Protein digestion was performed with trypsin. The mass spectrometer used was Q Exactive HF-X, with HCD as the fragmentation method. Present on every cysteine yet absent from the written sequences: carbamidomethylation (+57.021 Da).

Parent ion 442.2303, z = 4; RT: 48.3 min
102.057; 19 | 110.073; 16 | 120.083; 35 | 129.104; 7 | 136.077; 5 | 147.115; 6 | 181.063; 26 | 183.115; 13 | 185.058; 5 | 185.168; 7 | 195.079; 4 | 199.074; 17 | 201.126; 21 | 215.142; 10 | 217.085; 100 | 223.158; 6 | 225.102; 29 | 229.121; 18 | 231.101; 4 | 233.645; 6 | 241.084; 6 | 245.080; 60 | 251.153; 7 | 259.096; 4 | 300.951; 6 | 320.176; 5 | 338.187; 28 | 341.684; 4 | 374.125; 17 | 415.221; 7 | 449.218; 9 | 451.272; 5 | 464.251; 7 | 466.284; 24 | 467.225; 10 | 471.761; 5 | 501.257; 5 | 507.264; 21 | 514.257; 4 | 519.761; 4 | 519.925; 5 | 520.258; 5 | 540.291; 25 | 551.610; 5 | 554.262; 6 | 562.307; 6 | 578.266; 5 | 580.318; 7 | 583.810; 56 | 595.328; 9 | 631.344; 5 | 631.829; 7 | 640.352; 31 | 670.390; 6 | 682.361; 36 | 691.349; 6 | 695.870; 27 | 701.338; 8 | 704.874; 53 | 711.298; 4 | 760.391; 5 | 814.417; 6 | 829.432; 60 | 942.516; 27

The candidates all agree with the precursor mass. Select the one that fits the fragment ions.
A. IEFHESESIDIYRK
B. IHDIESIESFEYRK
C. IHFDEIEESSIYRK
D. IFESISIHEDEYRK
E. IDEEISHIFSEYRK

Select E (IDEEISHIFSEYRK).

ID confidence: 99%
Explained peaks: y1 (147.115), y3 (466.284), y3^2 (233.645), y4 (595.328), y5 (682.361), y5^2 (341.684), y6 (829.432), y6^2 (415.221), y7 (942.516), y7^2 (471.761), y8^2 (540.291), y9^2 (583.810), y10^2 (640.352), y11^2 (704.874), y13^3 (551.610), b2 (229.121), y1-H2O (129.104), y10-H2O^2 (631.344), y11-H2O^2 (695.870), y12-H2O^2 (760.391), a2 (201.126), int. SE-H2O (199.074), int. SE (217.085), int. HI-CO (223.158), int. SH (225.102), int. EE-CO (231.101), int. EE-H2O (241.084), int. DE (245.080), int. HI (251.153), int. EE (259.096), int. YR (320.176), int. ISH (338.187), int. DEE (374.125), int. EYR (449.218), int. ISHI (451.272), imm. E (102.057), imm. H (110.073), imm. F (120.083), imm. Y (136.077)